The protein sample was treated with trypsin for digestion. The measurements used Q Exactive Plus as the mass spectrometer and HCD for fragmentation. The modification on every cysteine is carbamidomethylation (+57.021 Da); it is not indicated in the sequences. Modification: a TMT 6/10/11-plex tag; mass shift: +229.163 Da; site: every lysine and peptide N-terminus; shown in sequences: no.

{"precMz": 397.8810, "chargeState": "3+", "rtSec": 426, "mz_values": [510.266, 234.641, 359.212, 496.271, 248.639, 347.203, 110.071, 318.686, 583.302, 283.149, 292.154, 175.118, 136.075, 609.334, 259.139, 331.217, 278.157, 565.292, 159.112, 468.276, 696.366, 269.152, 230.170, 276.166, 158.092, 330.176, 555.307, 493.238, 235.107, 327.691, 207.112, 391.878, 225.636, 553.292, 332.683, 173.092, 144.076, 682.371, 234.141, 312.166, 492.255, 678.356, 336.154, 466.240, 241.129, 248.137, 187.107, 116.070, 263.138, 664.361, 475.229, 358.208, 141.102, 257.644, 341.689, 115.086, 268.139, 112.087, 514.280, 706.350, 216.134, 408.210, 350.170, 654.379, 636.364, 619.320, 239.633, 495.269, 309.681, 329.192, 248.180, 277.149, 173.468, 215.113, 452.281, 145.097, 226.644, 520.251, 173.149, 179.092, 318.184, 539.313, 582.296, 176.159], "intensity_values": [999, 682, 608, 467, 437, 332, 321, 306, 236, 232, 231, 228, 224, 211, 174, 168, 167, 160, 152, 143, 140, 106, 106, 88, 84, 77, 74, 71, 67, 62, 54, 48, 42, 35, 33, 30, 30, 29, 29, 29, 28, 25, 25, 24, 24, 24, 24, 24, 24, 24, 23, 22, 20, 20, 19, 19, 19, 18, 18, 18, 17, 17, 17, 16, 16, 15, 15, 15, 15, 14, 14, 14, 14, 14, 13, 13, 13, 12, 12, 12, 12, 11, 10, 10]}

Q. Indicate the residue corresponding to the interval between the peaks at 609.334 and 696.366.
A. Spacing 87.032 -> serine (S), residue mass 87.032.

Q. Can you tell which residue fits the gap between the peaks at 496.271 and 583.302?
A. A residue mass of 87.032, that of serine (S), matches the observed gap of 87.031.

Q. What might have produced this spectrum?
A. {"EHSVYATR": "high, 99%"}

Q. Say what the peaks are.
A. imm(H) 110.071, imm(R-NH3) 112.087, imm(Y) 136.075, AT-CO internal 145.097, y1-NH3 158.092, SV-CO internal 159.112, AT internal 173.092, y1 175.118, SV internal 187.107, YA-CO internal 207.112, cleaved tag 230.170, YA internal 235.107, b2-H2O²⁺ 239.633, b2²⁺ 248.639, y2-NH3 259.139, VY internal 263.138, y2 276.166, b3-H2O²⁺ 283.149, b3²⁺ 292.154, y3-H2O 329.192, y3-NH3 330.176, a1 331.217, b4-H2O²⁺ 332.683, YAT internal 336.154, b4²⁺ 341.689, y3 347.203, SVY internal 350.170, b1 359.212, p-H2O³⁺ 391.878, y7-H2O²⁺ 408.210, a2 468.276, y4-H2O 492.255, y4-NH3 493.238, b2 496.271, y4 510.266, a3 555.307, b3-H2O 565.292, b3 583.302, y5 609.334, a4 654.379, b4-H2O 664.361, y6-H2O 678.356, b4 682.371, y6 696.366

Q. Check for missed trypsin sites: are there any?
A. No missed sites.

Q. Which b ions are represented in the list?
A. b1, b2, b3 and b4.

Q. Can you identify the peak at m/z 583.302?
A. Peak m/z 583.302 -> b3: the first 3 residues (EHS), charge 1+.